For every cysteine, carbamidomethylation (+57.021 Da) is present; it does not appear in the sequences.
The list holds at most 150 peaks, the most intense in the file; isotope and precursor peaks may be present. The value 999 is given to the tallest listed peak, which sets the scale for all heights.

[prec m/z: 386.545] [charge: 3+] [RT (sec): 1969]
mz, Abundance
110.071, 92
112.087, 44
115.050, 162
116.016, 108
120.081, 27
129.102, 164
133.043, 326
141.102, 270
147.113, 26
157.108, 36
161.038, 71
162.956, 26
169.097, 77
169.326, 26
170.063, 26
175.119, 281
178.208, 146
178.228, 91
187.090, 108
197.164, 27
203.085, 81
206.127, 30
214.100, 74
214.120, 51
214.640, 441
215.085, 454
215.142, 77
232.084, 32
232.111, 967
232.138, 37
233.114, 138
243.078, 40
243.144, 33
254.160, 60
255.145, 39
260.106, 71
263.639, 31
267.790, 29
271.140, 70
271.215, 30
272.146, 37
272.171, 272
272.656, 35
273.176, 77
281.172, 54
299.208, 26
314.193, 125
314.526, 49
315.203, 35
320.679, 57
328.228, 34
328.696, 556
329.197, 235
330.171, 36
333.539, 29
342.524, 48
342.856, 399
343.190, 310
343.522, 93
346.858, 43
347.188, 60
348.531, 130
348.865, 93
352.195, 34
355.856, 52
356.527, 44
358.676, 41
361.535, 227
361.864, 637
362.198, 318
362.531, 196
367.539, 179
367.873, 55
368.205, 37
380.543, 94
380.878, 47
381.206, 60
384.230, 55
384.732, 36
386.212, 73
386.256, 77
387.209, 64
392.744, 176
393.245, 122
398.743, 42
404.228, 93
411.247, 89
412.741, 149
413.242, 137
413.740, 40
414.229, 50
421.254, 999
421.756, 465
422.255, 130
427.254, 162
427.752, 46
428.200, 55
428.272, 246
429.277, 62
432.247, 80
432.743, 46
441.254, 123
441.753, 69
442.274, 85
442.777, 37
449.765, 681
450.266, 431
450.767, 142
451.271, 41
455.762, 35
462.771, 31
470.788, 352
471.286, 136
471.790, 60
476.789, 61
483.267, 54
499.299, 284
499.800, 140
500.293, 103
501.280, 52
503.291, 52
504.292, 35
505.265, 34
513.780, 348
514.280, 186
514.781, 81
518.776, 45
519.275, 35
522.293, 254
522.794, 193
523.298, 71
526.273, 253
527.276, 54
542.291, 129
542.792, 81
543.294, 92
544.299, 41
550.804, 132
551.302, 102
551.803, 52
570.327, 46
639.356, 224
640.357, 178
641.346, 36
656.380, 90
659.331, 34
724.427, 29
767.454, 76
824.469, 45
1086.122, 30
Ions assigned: 175.12 [y1 +R], 272.17 [y2 +P], 428.27 [y3 +R], 214.64 [y3(2+)], 656.38 [y5 +LD], 328.70 [y5(2+)], 449.77 [y6(2+) +K(gg)], 499.30 [y7(2+) +V], 260.11 [b2 +CV], 157.11 [y1-H2O], 254.16 [y2-H2O], 255.15 [y2-NH3], 411.25 [y3-NH3], 206.13 [y3-NH3(2+)], 526.27 [y4-NH3], 263.64 [y4-NH3(2+)], 639.36 [y5-NH3], 441.25 [y6-NH3(2+)], 133.04 [a1], 232.11 [a2], 380.54 [prec-H2O(3+)], 570.33 [int. VK(gg)LD], 112.09 [Imm-R-NH3], 215.14 [y3(2+) isotope], 233.11 [a2 isotope], 273.18 [y2 isotope], 329.20 [y5(2+) isotope], 380.88 [prec-H2O(3+) isotope], 429.28 [y3 isotope], 441.75 [y6-NH3(2+) isotope], 450.27 [y6(2+) isotope], 450.77 [y6(2+) 2nd isotope], 451.27 [y6(2+) 3rd isotope], 499.80 [y7(2+) isotope], 527.28 [y4-NH3 isotope], 640.36 [y5-NH3 isotope]
Assignment: CVK(gg)LDRPR (0.99)
Mods: a diglycine remnant of ubiquitin on K3; Molecular formula: C47H84N18O14S; Theoretical neutral mass: 1156.6135 Da; Explained intensity: 36%; Backbone bonds with an ion: 6 of 7; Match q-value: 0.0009; Neutral mass: 1156.613 Da; Residues the ladder does not order: L4-D5

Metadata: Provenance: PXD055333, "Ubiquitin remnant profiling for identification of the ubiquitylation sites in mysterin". The sample derives from Homo sapiens. The sample: strain: HEK293T; material: cells; genotype: mysterin RING finger mutant (H4014N) overexpression; extract: K-ε-GG ubiquitin remnant peptide enrichment. The proteins had been digested by trypsin. Spectra were acquired by HCD fragmentation; the instrument was Orbitrap Fusion Lumos.